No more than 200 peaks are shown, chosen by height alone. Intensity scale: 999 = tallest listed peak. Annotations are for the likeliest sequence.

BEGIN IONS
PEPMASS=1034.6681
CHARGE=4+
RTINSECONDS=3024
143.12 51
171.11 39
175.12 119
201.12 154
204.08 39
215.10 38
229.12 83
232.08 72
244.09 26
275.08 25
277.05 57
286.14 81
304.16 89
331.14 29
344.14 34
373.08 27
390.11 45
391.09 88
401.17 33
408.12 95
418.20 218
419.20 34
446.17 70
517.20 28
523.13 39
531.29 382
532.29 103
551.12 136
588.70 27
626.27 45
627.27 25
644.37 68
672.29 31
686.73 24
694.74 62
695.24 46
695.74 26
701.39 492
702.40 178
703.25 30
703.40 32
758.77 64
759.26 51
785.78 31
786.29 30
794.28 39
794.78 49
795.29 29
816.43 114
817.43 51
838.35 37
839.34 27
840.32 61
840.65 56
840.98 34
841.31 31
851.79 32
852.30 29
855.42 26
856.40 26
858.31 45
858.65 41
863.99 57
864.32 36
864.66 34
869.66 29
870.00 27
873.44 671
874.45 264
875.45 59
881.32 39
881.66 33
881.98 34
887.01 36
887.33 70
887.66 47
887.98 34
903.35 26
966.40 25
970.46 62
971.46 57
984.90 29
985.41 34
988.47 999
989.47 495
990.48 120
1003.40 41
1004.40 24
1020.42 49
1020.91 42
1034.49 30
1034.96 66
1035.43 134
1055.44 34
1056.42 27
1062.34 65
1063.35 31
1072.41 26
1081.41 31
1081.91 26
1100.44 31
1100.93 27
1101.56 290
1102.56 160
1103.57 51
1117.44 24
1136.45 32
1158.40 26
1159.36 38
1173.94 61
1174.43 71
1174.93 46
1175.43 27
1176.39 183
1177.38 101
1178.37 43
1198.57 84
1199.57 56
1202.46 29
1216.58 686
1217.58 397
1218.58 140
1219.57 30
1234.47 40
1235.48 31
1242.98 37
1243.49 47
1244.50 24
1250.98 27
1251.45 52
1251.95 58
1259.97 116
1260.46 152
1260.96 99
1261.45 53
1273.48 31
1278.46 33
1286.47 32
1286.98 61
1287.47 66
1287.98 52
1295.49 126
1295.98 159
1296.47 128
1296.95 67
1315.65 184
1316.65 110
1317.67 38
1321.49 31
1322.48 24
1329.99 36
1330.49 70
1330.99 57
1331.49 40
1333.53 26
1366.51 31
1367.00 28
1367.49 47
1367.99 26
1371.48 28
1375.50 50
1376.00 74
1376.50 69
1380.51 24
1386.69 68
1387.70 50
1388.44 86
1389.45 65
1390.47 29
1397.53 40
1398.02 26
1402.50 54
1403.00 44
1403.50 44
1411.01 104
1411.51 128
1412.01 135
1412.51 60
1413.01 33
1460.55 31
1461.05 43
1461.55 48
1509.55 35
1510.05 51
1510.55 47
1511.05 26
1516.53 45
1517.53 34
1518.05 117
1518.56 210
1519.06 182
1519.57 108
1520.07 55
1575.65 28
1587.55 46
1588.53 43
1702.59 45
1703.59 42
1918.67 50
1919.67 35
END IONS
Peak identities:
175.12	y1+ +R
304.16	y2+ +E
418.20	y3+ +N
531.29	y4+ +L
644.37	y5+ +I
701.39	y6+ +G
816.43	y7+ +D
873.44	y8+ +G
988.47	y9+ +D
1101.56	y10+ +I
1216.58	y11+ +D
1315.65	y12+ +V
1386.69	y13+ +A
391.09	b3+ +C[Carbamidomethyl]DN[Deamidated]
551.12	b4+ +C[Carbamidomethyl]
1062.34	b8+
1176.39	b9+ +N
588.70	b9++
694.74	b11++ +PD
1516.53	b12+ +Q
758.77	b12++
1587.55	b13+ +A
794.28	b13++
1702.59	b14+ +D
851.79	b14++
1918.67	b16+ +TD
1173.94	b20++
1259.97	b22++ +GD
840.32	b22+++
1295.49	b23++ +A
863.99	b23+++
1375.50	b24++ +C[Carbamidomethyl]
1411.01	b25++ +A
1460.55	b26++ +V
1518.05	b27++ +D
401.17	y3-NH3+
970.46	y9-H2O+
1198.57	y11-H2O+
373.08	b3-H2O+
1159.36	b9-NH3+
785.78	b13-NH3++
1251.45	b22-NH3++
1286.47	b23-H2O++
1286.98	b23-NH3++
1402.50	b25-NH3++
1509.55	b27-NH3++
523.13	a4+
143.12	internal AV-CO
171.11	internal AV
201.12	internal DI-CO
204.08	internal AC[Carbamidomethyl]-CO
215.10	internal VD
229.12	internal DI
232.08	internal AC[Carbamidomethyl]
244.09	internal DQ
286.14	internal AVD
331.14	internal C[Carbamidomethyl]AV
344.14	internal DID
446.17	internal C[Carbamidomethyl]AVD
626.27	internal PYNHN
419.20	y3+ M+1
532.29	y4+ M+1
695.24	b11++ M+1
695.74	b11++ M+2
702.40	y6+ M+1
703.40	y6+ M+2
759.26	b12++ M+1
786.29	b13-NH3++ M+1
794.78	b13++ M+1
795.29	b13++ M+2
817.43	y7+ M+1
840.65	b22+++ M+1
840.98	b22+++ M+2
841.31	b22+++ M+3
852.30	b14++ M+1
864.32	b23+++ M+1
874.45	y8+ M+1
875.45	y8+ M+2
971.46	y9-H2O+ M+1
989.47	y9+ M+1
990.48	y9+ M+2
1063.35	b8+ M+1
1102.56	y10+ M+1
1103.57	y10+ M+2
1174.43	b20++ M+1
1174.93	b20++ M+2
1175.43	b20++ M+3
1177.38	b9+ M+1
1199.57	y11-H2O+ M+1
1217.58	y11+ M+1
1218.58	y11+ M+2
1251.95	b22-NH3++ M+1
1260.46	b22++ M+1
1260.96	b22++ M+2
1287.47	b23-NH3++ M+1
1287.98	b23-NH3++ M+2
1295.98	b23++ M+1
1316.65	y12+ M+1
1376.00	b24++ M+1
1376.50	b24++ M+2
1387.70	y13+ M+1
1403.00	b25-NH3++ M+1
1403.50	b25-NH3++ M+2
1411.51	b25++ M+1
1412.01	b25++ M+2
1412.51	b25++ M+3
1461.05	b26++ M+1
1461.55	b26++ M+2
1510.05	b27-NH3++ M+1
1510.55	b27-NH3++ M+2
1511.05	b27-NH3++ M+3
1517.53	b12+ M+1
1518.56	b27++ M+1
1519.06	b27++ M+2
1519.57	b27++ M+3
1703.59	b14+ M+1
1919.67	b16+ M+1
Ranking:
- C[Carbamidomethyl]DN[Deamidated]C[Carbamidomethyl]PYNHNPDQADTDKNGEGDAC[Carbamidomethyl]AVDIDGDGILNER 0.75
Observed mass: 4134.643 Da

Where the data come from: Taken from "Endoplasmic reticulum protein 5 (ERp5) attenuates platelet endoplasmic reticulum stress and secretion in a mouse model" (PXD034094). Taxon: Mus musculus. Sample conditions: genotype: wild type; material: platelet releasate; treatment: thrombin 0.5 U/ml; time: 5 min; sex: male. Protein digestion was performed with trypsin. Fragment spectra were generated by HCD and measured on Q Exactive HF.